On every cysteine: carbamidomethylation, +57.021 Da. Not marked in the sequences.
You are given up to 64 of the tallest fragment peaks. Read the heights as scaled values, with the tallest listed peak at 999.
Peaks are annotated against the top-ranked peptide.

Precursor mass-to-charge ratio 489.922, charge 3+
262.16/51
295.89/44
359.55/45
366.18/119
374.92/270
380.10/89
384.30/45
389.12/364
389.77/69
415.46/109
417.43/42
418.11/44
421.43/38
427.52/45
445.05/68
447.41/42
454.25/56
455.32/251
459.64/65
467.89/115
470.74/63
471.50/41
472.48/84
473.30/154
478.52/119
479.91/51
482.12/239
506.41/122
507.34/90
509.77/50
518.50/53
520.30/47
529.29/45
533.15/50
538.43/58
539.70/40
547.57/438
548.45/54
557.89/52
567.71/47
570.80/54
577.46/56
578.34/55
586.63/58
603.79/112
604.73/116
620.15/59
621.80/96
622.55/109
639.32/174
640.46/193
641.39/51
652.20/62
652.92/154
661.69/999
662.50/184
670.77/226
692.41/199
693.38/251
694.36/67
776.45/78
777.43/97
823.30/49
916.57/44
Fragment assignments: y2 +DK = 262.16, y4 +ML = 506.41, y5 +W = 692.41, y6^2 +H = 415.46, y7 +S = 916.57, b3 +RLN = 384.30, b4 +A = 455.32, b6 +PS = 639.32, b7 +H = 776.45, b7^2 = 389.12, b8^2 +W = 482.12, b9^2 +M = 547.57, b10^2 +L = 603.79, b11^2 +D = 661.69, b3-H2O = 366.18
Best hit: RLNAPSHWMLDK
Certainty: 0.99
Could also be: none
Modified residues: none
Elemental formula: C65H102N20O17S
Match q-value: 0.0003
Measured neutral mass: 1466.744 Da

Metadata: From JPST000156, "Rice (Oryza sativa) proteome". The sample analysed here came from Oryza sativa. Shotgun proteogenomics of undifferentiated cultured rice cells to build a proteome database that maps peptides to the rice genome and finds novel gene features. Tryptic digests were analysed unfractionated or after strong cation exchange or isoelectric focusing fractionation. Tryptic digests of cultured rice cell proteins, optionally fractionated by SCX or IEF; nanoLC-MS/MS on an LTQ Orbitrap hybrid ion trap-orbitrap. The proteins were cleaved with trypsin. Instrument of acquisition: LTQ Orbitrap. Fragment m/z values are accurate only to about 0.5.